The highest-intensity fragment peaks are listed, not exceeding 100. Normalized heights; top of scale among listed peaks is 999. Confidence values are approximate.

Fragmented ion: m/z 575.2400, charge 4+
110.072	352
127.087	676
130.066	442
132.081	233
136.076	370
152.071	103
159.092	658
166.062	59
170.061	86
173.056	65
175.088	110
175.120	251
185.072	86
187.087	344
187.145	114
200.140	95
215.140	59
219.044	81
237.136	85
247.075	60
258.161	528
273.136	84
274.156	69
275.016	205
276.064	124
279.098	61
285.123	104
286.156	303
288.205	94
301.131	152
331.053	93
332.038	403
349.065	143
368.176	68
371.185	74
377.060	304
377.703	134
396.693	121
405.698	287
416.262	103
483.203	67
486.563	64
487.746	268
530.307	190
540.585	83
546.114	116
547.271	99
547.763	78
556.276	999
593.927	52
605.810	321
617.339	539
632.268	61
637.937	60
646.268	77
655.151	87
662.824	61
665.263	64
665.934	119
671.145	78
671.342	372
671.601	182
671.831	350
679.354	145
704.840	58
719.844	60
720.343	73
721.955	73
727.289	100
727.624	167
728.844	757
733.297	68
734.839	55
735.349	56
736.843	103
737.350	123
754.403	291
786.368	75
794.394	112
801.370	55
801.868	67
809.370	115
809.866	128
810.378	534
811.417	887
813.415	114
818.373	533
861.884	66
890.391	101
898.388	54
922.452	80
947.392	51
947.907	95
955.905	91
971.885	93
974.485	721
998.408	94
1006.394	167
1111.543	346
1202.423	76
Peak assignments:
- 175.120: y1
- 288.205: y2
- 416.262: y3
- 530.307: y4
- 617.339: y5
- 754.403: y6
- 377.703: y6++
- 811.417: y7
- 974.485: y8
- 487.746: y8++
- 1111.543: y9
- 556.276: y9++
- 371.185: y9+++
- 605.810: y10++
- 728.844: y12++
- 810.378: y13++
- 540.585: y13+++
- 890.391: y14++
- 593.927: y14+++
- 794.394: y7-NH3
- 547.271: y9-H2O++
- 547.763: y9-NH3++
- 662.824: y11-NH3++
- 719.844: y12-H2O++
- 801.370: y13-H2O++
- 801.868: y13-NH3++
- 173.056: int DG
- 237.136: int VH
- 247.075: int DM
- 273.136: int HY-CO
- 276.064: int C[Carbamidomethyl]D
- 279.098: int YD
- 301.131: int HY
- 368.176: int MVH
- 483.203: int DMVH
- 110.072: imm H
- 136.076: imm Y
- 159.092: imm W
- 720.343: y12-H2O++ iso1
Peptide candidates:
* WC[Carbamidomethyl]DGC[Carbamidomethyl]YDMVHYGHSNQLR, near certain
Molecular formula: C97H136N30O30S3 | Mass error: +4.7 ppm | Taxon: Homo sapiens | Neutral mass: 2296.931 Da | Stretches of unproven order: W1-G4, D7-M8

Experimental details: The sample is from Homo sapiens. Fragment ions were generated by HCD.